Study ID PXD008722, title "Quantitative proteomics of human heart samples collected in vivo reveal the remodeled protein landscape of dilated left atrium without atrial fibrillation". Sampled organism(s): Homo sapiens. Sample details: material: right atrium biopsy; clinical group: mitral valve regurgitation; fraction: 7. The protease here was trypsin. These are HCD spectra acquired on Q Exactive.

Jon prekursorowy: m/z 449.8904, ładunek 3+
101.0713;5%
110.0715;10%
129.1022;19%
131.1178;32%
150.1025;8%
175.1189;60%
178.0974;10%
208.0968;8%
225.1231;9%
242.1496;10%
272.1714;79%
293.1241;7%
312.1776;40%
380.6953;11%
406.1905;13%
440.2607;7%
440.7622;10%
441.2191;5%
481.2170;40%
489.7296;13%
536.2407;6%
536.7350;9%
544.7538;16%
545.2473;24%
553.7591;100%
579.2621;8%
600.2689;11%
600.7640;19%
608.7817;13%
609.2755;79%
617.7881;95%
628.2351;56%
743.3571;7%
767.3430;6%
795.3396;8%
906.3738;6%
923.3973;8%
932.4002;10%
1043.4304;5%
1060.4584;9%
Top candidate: LQQW(diox)YREHR
Confidence: 90%
Other contenders: -
Mods: dioxidation on W4 | Chemical formula: C59H86N20O17 | Calculated monoisotopic mass: 1346.6480 Da | Precursor error: +1.0 ppm | Explained intensity: 60% | Cleavages seen: 7 of 8 | Species: Homo sapiens | Measured neutral mass: 1346.649 Da | Residues whose order the peaks leave open: Y5-R6
Labelled peaks: 175.1189 = y1 +R, 312.1776 = y2 +H, 441.2191 = y3 +E, 380.6953 = y5++ +YR, 489.7296 = y6++ +W(diox), 553.7591 = y7++ +Q, 617.7881 = y8++ +Q, 242.1496 = b2 +LQ, 743.3571 = y5-NH3, 481.2170 = y6-NH3++, 544.7538 = y7-H2O++, 545.2473 = y7-NH3++, 608.7817 = y8-H2O++, 609.2755 = y8-NH3++, 225.1231 = b2-NH3, 101.0713 = immonium Q, 110.0715 = immonium H